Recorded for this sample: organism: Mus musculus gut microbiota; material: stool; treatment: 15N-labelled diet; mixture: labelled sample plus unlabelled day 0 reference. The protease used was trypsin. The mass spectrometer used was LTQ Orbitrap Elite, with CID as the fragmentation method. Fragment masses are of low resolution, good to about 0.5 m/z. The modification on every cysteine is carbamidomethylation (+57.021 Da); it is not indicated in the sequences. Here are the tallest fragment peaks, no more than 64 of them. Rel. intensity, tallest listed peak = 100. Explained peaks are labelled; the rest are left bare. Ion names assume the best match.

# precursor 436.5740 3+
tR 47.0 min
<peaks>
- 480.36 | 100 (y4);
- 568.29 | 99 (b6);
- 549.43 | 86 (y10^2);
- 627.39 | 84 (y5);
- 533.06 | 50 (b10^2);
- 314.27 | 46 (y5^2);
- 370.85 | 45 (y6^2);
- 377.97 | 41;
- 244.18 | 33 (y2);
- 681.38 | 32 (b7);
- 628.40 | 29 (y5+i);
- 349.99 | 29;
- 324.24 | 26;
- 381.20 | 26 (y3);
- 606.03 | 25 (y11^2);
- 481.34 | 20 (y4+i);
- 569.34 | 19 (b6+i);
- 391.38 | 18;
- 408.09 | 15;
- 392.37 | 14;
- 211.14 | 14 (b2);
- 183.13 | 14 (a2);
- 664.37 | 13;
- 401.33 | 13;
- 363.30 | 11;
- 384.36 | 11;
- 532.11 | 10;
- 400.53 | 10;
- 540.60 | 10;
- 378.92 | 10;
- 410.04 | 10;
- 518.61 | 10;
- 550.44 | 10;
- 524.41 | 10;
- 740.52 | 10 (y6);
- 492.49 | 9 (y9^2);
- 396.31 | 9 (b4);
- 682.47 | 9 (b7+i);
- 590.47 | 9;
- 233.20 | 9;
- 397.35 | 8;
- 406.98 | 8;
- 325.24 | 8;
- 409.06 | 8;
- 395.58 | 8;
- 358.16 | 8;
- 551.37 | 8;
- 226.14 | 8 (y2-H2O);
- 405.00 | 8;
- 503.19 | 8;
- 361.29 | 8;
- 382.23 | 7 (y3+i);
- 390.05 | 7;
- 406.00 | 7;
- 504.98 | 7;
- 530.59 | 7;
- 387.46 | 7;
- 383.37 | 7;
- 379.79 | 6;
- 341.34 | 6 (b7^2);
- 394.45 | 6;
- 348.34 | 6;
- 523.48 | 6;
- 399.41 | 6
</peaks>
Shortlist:
- PINAGDLFVHPK (prob. 99%)
Monoisotopic mass: 1306.7034 Da
Precursor error: -2.4 ppm
Matched intensity: 64%
Cleavages seen: 9 of 11
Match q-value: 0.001
Precursor neutral mass: 1306.700 Da
Specificity: one end was not made by the enzyme
Order not shown by the fragments: G5-D6, P11-K12